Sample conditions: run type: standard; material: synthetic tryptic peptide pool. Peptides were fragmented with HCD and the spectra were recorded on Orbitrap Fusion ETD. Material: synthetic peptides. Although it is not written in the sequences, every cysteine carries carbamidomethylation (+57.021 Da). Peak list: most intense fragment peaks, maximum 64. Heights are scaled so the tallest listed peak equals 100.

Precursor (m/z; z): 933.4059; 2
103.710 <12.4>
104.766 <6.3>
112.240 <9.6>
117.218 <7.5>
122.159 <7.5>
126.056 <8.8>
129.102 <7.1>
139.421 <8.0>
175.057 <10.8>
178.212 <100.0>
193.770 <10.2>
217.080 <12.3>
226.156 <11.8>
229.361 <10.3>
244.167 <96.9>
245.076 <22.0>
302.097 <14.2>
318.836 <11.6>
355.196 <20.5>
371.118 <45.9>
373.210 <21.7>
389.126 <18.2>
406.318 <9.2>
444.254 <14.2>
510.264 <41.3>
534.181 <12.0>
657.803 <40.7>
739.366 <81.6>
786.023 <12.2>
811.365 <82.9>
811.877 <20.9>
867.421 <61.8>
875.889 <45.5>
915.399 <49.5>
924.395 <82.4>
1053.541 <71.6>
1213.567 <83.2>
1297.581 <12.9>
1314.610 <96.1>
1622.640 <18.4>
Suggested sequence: DEGSYTCSVQTQHEPK
Estimated probability: 99%
Also possible: -
PTMs: only the fixed ones
Elemental formula: C76H116N22O31S
Monoisotopic mass: 1864.7898 Da
Mass error: +4.0 ppm
Share of listed intensity explained: 78%
Precursor neutral mass: 1864.797 Da
Termini: one end was not made by the enzyme
Order not shown by the fragments: S8-V9, T11-Q12, P15-K16
Fragment matches: 129.102 [y1-H2O], 217.080 [a2], 226.156 [y2-H2O], 244.167 [y2], 245.076 [b2], 302.097 [b3], 355.196 [y3-H2O], 371.118 [b4-H2O], 373.210 [y3], 389.126 [b4], 510.264 [y4], 534.181 [b5-H2O], 657.803 [y11^2+], 739.366 [y6], 811.365 [y14^2+], 811.877 [y14^2+ isotope], 867.421 [y7], 875.889 [y15^2+], 924.395 [precursor-H2O^2+], 1053.541 [y9], 1213.567 [y10], 1297.581 [y11-NH3], 1314.610 [y11], 1622.640 [b14]